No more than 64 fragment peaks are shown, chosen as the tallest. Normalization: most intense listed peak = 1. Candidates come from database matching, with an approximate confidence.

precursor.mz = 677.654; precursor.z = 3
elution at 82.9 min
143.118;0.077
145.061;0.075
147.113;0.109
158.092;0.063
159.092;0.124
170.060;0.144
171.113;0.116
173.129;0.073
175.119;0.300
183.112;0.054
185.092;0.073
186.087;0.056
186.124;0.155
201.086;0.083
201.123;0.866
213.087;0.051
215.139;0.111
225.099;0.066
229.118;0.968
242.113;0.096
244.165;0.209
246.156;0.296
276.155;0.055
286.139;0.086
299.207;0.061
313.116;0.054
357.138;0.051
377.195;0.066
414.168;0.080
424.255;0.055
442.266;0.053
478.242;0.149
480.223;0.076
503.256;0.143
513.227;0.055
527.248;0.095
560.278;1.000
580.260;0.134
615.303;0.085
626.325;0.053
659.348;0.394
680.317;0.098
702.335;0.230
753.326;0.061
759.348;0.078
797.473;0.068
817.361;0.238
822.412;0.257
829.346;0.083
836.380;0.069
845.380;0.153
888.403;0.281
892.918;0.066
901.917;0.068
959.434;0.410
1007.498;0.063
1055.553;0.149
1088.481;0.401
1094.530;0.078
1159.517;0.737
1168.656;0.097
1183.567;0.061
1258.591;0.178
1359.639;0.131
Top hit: VELGDGTTVAEAADSHTMAR (prob. 99%)
Mods: none | Elemental formula: C82H135N25O33S | Theoretical neutral mass: 2029.9375 Da | Explained intensity: 60% | Backbone bonds with an ion: 16 of 19 | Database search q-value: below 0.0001
Annotation:
175.119  y1
246.156  y2
377.195  y3
478.242  y4
615.303  y5
702.335  y6
817.361  y7
888.403  y8
959.434  y9
480.223  y9(2+)
1088.481  y10
1159.517  y11
580.260  y11(2+)
1258.591  y12
1359.639  y13
680.317  y13(2+)
759.348  y15(2+)
845.380  y17(2+)
901.917  y18(2+)
229.118  b2
158.092  y1-NH3
836.380  y17-H2O(2+)
892.918  y18-H2O(2+)
201.123  a2
143.118  internal LG-CO
171.113  internal LG
201.086  internal AE
225.099  internal SH
286.139  internal LGD

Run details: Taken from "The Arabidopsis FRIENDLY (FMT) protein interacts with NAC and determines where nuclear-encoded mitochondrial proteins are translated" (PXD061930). organism=Arabidopsis thaliana. Experimental condition: material: seedlings; time: 8 days growth, 6 h biotin labelling; medium: liquid medium; extract: streptavidin-purified biotinylated proteins, on-bead trypsin digest. The proteins underwent trypsin digestion. MS instrument: Q Exactive Plus.